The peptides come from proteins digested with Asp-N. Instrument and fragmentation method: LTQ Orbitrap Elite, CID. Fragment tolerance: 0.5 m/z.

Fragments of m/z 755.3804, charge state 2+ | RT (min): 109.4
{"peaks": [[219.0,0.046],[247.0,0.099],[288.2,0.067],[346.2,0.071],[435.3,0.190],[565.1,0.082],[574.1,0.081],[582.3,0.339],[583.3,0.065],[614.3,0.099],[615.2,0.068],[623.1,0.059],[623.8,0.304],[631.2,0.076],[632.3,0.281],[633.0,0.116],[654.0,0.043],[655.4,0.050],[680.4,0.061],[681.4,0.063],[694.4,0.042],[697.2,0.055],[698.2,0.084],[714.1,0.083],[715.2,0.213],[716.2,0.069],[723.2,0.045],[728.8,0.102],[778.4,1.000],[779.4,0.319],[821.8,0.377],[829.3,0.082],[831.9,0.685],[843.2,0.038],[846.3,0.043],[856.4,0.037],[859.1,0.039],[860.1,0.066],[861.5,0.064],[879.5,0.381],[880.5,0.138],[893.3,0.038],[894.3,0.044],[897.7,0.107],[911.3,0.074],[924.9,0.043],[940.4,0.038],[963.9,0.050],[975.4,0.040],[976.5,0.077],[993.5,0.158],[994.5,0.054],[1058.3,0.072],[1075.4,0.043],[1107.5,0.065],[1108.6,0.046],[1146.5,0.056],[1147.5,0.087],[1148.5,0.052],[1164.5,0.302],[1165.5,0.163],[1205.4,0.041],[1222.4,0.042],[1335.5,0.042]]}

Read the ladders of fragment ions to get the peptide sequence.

With m/z 755.3804 and charge 2+, the precursor has a neutral mass of 1508.746 Da.

The y ladder begins at 19.018 (water plus a proton) and is read from the C-terminus:
y2 288.2: +269.2 = possibly L/I + R
y3 435.3: +147.1 = F
y4 582.3: +147.0 = F
y5 681.4: +99.1 = V
y6 778.4: +97.0 = P
y7 879.5: +101.1 = T
y8 993.5: +114.0 = N
y10 1164.5: +171.0 = possibly G + N
Interval from the last y ion to the full peptide (MH+): 345.3 = a stretch of undetermined residues

The b-ion series, read from the N-terminus, with a start of 1.007 (one proton):
b2 247.0: +246.0 = possibly D + M, or F + V, or M(+15.99) + V
b3 346.2: +99.2 = V
b(n) 631.2: +285.0 = possibly E + R, or V + W
b(n) 829.3: +198.1 = possibly P + T, or V + V
b(n) 1075.4: +246.1 = possibly D + M, or F + V, or M(+15.99) + V
b(n) 1222.4: +147.0 = F
b(n) 1335.5: +113.1 = L/I
The whole peptide (MH+ - H2O) lies 156.2 above the last b ion, matching R

Combined: [246.0 Da]V[171.0 Da]NTPVFFLR. These steps give only the mass of each gap. L is written for L/I.

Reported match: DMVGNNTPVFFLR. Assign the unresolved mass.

- DM: calculated 246.067, observed 246.0
- GN: calculated 171.064, observed 171.0
The peptide's calculated mass is 1508.745 Da.

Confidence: very strong
Marked peaks: a2 (219.0) | b2 (247.0) | y2 (288.2) | b3 (346.2) | y3 (435.3) | y4 (582.3) | y4 isotope (583.3) | b6-NH3 (614.3) | b6 (631.2) | y11²⁺ (632.3) | y5 (681.4) | y12²⁺ (698.2) | b7-H2O (714.1) | b7-NH3 (715.2) | b7-NH3 isotope (716.2) | y6 (778.4) | y6 isotope (779.4) | b8 (829.3) | y7-H2O (861.5) | y7 (879.5) | y7 isotope (880.5) | b9-NH3 (911.3) | y8-NH3 (976.5) | y8 (993.5) | y8 isotope (994.5) | b10-NH3 (1058.3) | b10 (1075.4) | y10-H2O (1146.5) | y10-NH3 (1147.5) | y10-NH3 isotope (1148.5) | y10 (1164.5) | y10 isotope (1165.5) | b11-NH3 (1205.4) | b11 (1222.4) | b12 (1335.5)